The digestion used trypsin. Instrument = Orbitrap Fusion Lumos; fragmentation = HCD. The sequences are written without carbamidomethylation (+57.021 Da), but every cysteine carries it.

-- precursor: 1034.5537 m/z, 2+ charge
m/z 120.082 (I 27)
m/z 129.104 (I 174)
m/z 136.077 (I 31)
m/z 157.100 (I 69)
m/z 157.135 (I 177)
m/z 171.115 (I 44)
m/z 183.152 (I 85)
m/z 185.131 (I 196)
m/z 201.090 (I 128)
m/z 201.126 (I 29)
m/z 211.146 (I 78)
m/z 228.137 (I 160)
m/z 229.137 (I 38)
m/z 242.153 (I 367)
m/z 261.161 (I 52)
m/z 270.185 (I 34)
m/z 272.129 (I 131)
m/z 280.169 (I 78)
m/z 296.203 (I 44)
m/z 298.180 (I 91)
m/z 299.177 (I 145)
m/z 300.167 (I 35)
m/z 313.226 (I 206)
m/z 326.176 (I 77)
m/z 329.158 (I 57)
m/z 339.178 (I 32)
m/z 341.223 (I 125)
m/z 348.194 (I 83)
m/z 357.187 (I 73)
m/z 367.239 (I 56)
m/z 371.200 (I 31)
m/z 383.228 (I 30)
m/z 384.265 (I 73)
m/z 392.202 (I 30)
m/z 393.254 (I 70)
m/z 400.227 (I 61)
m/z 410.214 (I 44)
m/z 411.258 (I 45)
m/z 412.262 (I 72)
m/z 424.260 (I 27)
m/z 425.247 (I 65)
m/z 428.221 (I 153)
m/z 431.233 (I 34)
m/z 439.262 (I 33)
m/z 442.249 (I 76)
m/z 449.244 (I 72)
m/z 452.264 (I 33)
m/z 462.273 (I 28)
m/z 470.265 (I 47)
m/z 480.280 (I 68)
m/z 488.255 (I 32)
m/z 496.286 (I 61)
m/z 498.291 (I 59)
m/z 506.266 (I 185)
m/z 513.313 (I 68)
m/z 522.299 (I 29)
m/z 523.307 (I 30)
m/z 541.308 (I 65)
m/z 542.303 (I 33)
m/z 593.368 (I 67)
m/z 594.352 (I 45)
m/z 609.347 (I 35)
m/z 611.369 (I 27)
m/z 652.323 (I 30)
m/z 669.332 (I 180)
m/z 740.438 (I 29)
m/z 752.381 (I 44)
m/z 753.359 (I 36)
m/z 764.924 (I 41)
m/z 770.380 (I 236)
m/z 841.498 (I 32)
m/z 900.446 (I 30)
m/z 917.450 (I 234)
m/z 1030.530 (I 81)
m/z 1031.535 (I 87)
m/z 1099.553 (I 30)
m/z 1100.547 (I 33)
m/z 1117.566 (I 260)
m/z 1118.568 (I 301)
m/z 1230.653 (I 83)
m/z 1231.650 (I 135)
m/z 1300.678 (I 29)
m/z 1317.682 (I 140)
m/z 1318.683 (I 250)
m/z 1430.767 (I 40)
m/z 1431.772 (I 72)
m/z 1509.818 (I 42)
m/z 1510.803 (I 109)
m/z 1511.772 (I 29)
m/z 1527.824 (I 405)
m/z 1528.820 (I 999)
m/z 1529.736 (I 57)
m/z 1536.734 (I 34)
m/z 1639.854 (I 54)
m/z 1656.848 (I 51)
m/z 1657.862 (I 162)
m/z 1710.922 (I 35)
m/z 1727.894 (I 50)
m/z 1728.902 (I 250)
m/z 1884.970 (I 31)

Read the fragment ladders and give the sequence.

Charge 2+ and m/z 1034.5537 put the neutral mass of the precursor at 2067.093 Da.

From a start of water plus a proton (19.018), the y ions read from the C-terminal end:
y2 261.161: +242.143 = perhaps E + L/I, or K + N (order unknown)
y3 348.194: +87.033 = S
y4 449.244: +101.050 = T
y5 506.266: +57.022 = G
y6 669.332: +163.066 = Y
y7 770.380: +101.048 = T
y8 917.450: +147.070 = F
y9 1030.530: +113.080 = L/I
y10 1117.566: +87.036 = S
y11 1230.653: +113.087 = L/I
y12 1317.682: +87.029 = S
y13 1430.767: +113.085 = L/I
y14 1527.824: +97.057 = P
y15 1656.848: +129.024 = E
y16 1727.894: +71.046 = A
Step from the final y ion to the whole peptide (MH+): 340.21 = a stretch that the mass alone does not identify

Reading the b ions from the N-terminus, with a proton (1.007) as the start:
b2 185.131: +184.124 = perhaps A + L/I (order unknown)
b3 242.153: +57.022 = G
b4 341.223: +99.070 = V
b5 412.262: +71.039 = A
b6 541.308: +129.046 = E

So far the sequence reads (184.124 Da)GVAEPLSLSLFTYGTS(242.143 Da), with masses in place of the unread parts. L = Leu or Ile.

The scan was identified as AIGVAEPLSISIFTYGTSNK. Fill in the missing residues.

- AI: calculated 184.121, observed 184.124
- NK: calculated 242.138, observed 242.143
Peptide mass: 2067.089 Da (calculated).

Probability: 0.99
Labelled peaks: y2 = 261.161; y3 = 348.194; y4 = 449.244; y5 = 506.266; y6 = 669.332; y7 = 770.380; y8 = 917.450; y9 = 1030.530; y10 = 1117.566; y11 = 1230.653; y12 = 1317.682; y13 = 1430.767; y14 = 1527.824; y15 = 1656.848; y16 = 1727.894; b2 = 185.131; b3 = 242.153; b4 = 341.223; b5 = 412.262; b6 = 541.308; y1-H2O = 129.104; y4-H2O = 431.233; y5-H2O = 488.255; y7-H2O = 752.381; y7-NH3 = 753.359; y10-H2O = 1099.553; y10-NH3 = 1100.547; y12-NH3 = 1300.678; y14-H2O = 1509.818; y14-NH3 = 1510.803; y15-NH3 = 1639.854; a2 = 157.135; a4 = 313.226; a5 = 384.265; a6 = 513.313; int GVA = 228.137; int IGV = 270.185; int PLS-H2O = 280.169; int PLS = 298.180; Imm-F = 120.082; Imm-Y = 136.077; y9 13C = 1031.535; y10 13C = 1118.568